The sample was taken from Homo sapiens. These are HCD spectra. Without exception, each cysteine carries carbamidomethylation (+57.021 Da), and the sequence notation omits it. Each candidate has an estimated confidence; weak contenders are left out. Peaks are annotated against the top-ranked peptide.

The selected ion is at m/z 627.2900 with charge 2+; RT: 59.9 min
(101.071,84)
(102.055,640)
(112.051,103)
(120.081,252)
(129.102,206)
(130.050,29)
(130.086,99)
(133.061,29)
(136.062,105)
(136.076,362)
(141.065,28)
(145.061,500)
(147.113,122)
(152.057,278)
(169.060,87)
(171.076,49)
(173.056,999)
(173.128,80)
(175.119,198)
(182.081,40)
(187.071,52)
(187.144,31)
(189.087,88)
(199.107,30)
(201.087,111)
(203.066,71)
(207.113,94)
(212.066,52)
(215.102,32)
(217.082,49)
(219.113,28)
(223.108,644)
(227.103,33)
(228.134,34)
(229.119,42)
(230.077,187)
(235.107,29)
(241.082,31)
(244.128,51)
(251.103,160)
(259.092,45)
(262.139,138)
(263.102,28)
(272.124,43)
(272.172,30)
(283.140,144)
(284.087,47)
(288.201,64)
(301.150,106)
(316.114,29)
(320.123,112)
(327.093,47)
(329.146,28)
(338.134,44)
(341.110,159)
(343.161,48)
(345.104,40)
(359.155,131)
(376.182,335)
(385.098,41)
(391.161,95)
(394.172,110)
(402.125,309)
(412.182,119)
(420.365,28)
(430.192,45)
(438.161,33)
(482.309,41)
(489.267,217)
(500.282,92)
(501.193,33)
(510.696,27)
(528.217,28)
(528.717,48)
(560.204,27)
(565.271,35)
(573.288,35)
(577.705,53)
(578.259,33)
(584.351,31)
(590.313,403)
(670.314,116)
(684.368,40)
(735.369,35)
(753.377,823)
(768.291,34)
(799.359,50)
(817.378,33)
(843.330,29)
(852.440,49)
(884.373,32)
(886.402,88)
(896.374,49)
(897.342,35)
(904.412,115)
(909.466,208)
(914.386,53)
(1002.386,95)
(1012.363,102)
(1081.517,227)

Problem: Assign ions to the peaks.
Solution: y1 147.113, y2 262.139, y3 376.182, y4 489.267, y5 590.313, y6 753.377, y7 852.440, y8 909.466, y10 1081.517, b1 173.056, b2 230.077, b3 345.104, b4 402.125, b5 501.193, y1-H2O 129.102, y1-NH3 130.086, y2-H2O 244.128, y3-NH3 359.155, y5-NH3 573.288, y6-H2O 735.369, b2-H2O 212.066, b3-H2O 327.093, a1 145.061, internal LN 228.134, internal DGV 272.124, internal GDGV 329.146, internal LND 343.161, imm(E) 102.055, imm(Y) 136.076

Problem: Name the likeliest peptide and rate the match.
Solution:
1) [+43.0058]-EGDGVYTLNDK (high, 99%)

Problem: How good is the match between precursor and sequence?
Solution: Calc. m/z 627.2859, error +6.6 ppm.

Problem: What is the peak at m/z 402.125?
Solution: It is b4 at m/z 402.125: the first 4 residues (EGDG), charge 1+.

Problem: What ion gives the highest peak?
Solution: The ion b1 accounts for m/z 173.056: the first residue (E), charge 1+.